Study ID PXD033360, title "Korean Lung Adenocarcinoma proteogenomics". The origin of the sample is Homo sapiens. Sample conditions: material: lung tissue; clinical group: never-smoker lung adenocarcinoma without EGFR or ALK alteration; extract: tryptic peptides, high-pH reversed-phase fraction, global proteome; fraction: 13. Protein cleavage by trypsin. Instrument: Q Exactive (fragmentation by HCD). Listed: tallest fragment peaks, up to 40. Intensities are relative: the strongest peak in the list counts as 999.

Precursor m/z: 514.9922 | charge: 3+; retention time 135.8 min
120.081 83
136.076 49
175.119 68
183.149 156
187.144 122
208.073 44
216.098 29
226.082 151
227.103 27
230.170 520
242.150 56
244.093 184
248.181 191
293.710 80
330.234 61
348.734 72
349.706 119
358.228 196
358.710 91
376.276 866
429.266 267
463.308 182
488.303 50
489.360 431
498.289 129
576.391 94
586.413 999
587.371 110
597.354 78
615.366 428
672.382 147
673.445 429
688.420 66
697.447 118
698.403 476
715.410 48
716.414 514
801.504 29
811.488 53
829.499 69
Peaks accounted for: y3 at 586.413, y1 at 376.276, tag ion at 230.170, b5 at 716.414, b5-H2O at 698.403, y2 at 489.360, b4 at 615.366, b2 at 429.266, b1 at 358.228, b3-H2O at 498.289, y4-NH3 at 697.447, a4 at 587.371, y3 2+ at 293.710, b4-H2O at 597.354, b6 at 829.499, a5 at 688.420, a1 at 330.234, internal-LQ at 242.150, b6-H2O at 811.488, a3 at 488.303, a6 at 801.504
Proposed peptide: [+229.1629]-QASVTLQPLK[+229.1629] (99%)
Elemental formula: C64[13C]8H125N15[15N]2O19
Matched intensity: 71%
Backbone bonds with an ion: 8 of 9
Source protein: Ribonuclease P protein subunit p38 (RPP38, P78345)
Position in protein: 251-260